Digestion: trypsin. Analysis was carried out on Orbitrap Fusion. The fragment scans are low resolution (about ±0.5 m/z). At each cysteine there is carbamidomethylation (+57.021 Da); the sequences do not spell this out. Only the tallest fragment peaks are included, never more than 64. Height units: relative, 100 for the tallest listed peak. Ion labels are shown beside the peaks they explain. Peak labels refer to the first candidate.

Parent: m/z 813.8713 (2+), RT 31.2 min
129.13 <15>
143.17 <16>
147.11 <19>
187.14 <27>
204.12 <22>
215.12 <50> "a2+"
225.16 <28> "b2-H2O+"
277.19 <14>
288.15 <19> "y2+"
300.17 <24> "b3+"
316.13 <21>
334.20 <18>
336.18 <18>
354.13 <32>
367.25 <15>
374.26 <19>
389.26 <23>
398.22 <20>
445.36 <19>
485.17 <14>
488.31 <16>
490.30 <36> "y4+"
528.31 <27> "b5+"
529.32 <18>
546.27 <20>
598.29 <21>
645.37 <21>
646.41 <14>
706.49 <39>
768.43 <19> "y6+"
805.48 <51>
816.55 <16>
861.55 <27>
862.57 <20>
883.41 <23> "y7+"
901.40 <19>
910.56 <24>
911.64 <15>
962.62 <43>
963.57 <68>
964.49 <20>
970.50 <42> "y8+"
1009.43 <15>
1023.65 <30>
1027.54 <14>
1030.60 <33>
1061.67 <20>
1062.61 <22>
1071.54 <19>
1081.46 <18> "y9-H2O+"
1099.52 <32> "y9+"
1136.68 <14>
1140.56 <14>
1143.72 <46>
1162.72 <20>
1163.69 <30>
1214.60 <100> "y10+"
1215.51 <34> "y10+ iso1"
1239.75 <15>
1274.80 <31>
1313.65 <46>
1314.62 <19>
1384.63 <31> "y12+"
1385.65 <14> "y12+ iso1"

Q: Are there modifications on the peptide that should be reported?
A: None to report.

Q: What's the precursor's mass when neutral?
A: 1625.728 Da, found by subtracting 1.00728 from the m/z and multiplying the difference by 2.

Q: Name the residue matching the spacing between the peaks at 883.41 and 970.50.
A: It works out to 87.09, which fits serine (S) (residue mass 87.03).

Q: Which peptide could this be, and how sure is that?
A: ELGIDESDYDMAIR (99%)